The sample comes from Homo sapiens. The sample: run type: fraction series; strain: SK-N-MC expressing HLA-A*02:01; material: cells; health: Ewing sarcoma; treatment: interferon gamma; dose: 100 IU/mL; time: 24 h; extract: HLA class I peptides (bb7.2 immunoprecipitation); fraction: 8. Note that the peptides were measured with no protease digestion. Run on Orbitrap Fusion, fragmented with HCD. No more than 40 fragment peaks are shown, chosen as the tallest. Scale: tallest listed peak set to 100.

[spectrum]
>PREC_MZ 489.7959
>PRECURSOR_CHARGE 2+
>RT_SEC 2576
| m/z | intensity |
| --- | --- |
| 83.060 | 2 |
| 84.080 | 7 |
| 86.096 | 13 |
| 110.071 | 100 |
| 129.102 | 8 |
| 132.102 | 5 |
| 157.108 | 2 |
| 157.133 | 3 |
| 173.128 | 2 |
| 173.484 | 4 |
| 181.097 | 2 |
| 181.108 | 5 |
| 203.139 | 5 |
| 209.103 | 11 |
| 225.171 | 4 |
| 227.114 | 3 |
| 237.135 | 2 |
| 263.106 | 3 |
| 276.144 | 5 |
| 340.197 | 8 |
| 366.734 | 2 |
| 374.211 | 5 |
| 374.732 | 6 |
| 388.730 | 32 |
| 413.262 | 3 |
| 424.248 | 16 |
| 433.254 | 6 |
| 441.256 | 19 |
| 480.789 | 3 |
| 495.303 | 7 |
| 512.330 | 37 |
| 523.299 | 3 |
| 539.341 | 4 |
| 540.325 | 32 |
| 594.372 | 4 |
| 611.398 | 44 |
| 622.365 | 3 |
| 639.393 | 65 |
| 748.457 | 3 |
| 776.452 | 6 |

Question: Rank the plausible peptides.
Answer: RLGNVVHAI, probability 0.99

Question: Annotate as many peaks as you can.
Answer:
| m/z | ion |
|---|---|
| 132.102 | y1 |
| 203.139 | y2 |
| 340.197 | y3 |
| 441.256 | b4 |
| 540.325 | b5 |
| 639.393 | b6 |
| 776.452 | b7 |
| 388.730 | b7²⁺ |
| 424.248 | b8²⁺ |
| 523.299 | b5-NH3 |
| 622.365 | b6-NH3 |
| 413.262 | a4 |
| 512.330 | a5 |
| 611.398 | a6 |
| 748.457 | a7 |
| 480.789 | prec-H2O²⁺ |
| 181.108 | internal HA-CO |
| 209.103 | internal HA |
| 237.135 | internal VH |
| 86.096 | imm L/I |
| 110.071 | imm H |

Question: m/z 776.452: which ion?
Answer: Ion b7 is the peak at m/z 776.452: the first 7 residues (RLGNVVH), charge 1+.